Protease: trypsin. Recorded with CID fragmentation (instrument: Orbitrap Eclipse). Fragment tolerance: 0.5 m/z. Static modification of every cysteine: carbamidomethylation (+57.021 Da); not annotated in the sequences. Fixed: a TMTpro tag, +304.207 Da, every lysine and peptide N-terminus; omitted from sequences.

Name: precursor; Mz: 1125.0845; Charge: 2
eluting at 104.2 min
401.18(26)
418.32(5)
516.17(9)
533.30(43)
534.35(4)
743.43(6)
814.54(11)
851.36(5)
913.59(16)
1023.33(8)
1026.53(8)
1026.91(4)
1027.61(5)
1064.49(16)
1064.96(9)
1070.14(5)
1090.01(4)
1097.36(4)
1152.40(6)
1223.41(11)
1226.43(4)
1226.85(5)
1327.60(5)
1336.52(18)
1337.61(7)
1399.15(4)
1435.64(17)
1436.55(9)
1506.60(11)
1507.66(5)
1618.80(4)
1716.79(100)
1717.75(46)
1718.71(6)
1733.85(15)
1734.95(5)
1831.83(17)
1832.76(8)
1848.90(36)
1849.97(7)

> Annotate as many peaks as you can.
- y3, 401.18
- b1, 418.32
- y4, 516.17
- b2, 533.30
- b2 M+1, 534.35
- b4, 743.43
- b5, 814.54
- y7, 851.36
- b6, 913.59
- y9, 1023.33
- b7, 1026.53
- y10, 1152.40
- y11, 1223.41
- b9, 1226.85
- b10, 1327.60
- y12, 1336.52
- y12 M+1, 1337.61
- y13, 1435.64
- y13 M+1, 1436.55
- y14, 1506.60
- y14 M+1, 1507.66
- b13, 1618.80
- y16, 1716.79
- y16 M+1, 1717.75
- b14, 1733.85
- b14 M+1, 1734.95
- y17, 1831.83
- y17 M+1, 1832.76
- b15, 1848.90
- b15 M+1, 1849.97

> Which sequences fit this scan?
IDPLAVLAETAGYDDPER (confidence 99%)

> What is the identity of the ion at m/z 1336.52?
The peak at m/z 1336.52 is the ion y12, which here means the last 12 residues (LAETAGYDDPER), charge 1+.

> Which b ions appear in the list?
b1, b2, b4, b5, b6, b7, b9, b10, b13, b14 and b15.